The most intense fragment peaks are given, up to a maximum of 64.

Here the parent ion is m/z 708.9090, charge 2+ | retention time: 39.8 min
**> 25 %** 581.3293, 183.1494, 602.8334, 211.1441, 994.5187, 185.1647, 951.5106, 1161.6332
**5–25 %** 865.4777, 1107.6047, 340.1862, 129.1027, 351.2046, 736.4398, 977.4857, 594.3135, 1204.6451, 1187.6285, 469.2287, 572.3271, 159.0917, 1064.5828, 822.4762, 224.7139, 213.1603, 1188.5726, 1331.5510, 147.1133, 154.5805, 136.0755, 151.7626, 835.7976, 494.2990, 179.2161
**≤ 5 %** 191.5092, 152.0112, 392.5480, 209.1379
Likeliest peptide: LVPLEETIK(carb)GFK
ID confidence: 90%
Modified residues: carbamylation on K9
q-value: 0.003
From protein: ATP synthase subunit beta (A0A481SN44)
Residues: 306-317
Organism: Periplaneta americana
Neutral mass: 1415.803 Da
Peaks accounted for:
y1 +K 147.11
y3 +GF 351.20
y6 +TIK(carb) 736.44
y7 +E 865.48
y8 +E 994.52
y9 +L 1107.60
y10 +P 1204.65
y10^2+ 602.83
b2 +LV 213.16
y1-H2O 129.10
y8-NH3 977.49
y10-NH3 1187.63
y10-NH3^2+ 594.31
a2 185.16
internal PLE 340.19
internal PLEE 469.23

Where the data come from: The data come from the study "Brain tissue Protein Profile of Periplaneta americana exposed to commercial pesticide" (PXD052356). The biological source of the sample is Periplaneta americana. Sample details: material: brain tissue; treatment: commercial pesticide (Laxman Rekha). The proteins were cleaved with trypsin. Fragmentation: HCD; instrument: Q Exactive.